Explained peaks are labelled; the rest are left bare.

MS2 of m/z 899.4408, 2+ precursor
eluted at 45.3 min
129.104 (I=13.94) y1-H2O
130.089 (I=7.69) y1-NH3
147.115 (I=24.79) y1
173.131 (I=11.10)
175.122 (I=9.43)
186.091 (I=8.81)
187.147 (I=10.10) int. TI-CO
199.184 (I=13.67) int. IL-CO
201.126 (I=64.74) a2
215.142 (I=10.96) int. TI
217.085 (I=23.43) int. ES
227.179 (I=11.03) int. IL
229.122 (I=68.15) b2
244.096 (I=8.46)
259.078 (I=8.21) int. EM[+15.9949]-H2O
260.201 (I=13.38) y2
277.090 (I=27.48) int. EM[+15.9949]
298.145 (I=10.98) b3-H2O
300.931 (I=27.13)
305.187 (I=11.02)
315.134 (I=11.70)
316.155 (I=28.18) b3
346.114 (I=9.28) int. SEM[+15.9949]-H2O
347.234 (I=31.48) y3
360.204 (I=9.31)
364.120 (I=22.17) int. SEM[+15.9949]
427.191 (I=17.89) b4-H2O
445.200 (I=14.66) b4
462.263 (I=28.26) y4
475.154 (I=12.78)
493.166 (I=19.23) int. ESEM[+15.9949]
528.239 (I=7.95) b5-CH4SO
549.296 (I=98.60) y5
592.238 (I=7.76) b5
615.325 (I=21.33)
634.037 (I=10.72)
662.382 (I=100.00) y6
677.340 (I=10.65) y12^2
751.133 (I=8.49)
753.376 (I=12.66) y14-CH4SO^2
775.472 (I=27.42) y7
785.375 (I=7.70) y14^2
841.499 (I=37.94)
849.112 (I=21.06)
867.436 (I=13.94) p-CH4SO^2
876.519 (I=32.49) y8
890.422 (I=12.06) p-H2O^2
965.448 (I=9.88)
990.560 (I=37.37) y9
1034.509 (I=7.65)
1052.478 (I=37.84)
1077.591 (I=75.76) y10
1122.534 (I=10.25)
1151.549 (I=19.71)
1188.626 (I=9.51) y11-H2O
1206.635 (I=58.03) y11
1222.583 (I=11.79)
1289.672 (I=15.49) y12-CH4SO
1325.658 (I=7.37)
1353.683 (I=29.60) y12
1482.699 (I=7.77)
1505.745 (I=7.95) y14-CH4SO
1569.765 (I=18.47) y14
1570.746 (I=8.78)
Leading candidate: VESEM[+15.9949]ESNTILSDSLK
Confidence: 0.99
Mods: oxidation on M5
Molecular formula: C73H124N18O32S
Calculated mass: 1796.8350 Da
Error: +17.8 ppm
Explained intensity: 76%
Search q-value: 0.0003
Protein's organism: Brochothrix thermosphacta
Observed mass: 1796.867 Da
Residues whose order the peaks leave open: V1-E2

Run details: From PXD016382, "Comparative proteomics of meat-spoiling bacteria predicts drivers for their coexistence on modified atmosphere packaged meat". The sample: material: bacterial cells; medium: meat simulation medium; time: exponential growth phase. The digesting enzyme was trypsin. The mass spectrometer used was Q Exactive HF-X, with HCD as the fragmentation method.